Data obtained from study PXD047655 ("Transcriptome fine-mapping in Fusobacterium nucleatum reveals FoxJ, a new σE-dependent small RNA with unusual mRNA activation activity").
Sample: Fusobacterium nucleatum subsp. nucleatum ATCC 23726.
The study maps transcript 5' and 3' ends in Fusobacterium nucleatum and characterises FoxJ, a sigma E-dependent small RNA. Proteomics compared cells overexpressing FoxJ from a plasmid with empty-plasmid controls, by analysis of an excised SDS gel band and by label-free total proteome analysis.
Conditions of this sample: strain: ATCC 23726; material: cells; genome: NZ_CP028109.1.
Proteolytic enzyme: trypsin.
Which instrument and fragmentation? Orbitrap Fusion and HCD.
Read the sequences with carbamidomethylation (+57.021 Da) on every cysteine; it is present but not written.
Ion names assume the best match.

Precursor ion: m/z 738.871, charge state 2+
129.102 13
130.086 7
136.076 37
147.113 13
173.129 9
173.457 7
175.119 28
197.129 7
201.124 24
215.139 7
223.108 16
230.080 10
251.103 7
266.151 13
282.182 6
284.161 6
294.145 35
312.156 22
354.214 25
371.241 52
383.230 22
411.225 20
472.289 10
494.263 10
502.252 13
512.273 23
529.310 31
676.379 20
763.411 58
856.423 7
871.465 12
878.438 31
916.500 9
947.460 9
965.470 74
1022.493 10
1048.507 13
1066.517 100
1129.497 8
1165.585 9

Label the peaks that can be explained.
175.119 y1 | 371.241 y3 | 472.289 y4 | 529.310 y5 | 676.379 y6 | 763.411 y7 | 878.438 y8 | 965.470 y9 | 1066.517 y10 | 1165.585 y11 | 312.156 b3 | 411.225 b4 | 512.273 b5 | 354.214 y3-NH3 | 947.460 y9-H2O | 1048.507 y10-H2O | 294.145 b3-H2O | 494.263 b5-H2O | 284.161 a3 | 383.230 a4 | 173.129 internal TV-CO | 197.129 internal PV | 201.124 internal TV

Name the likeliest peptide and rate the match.
(pyro)-QTVVTSDSFGTPVR
Match probability: 99%

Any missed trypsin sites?
Missed cleavages: none.

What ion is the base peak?
You are looking at y10 at m/z 1066.517, which corresponds to the last 10 residues (TSDSFGTPVR), charge 1+.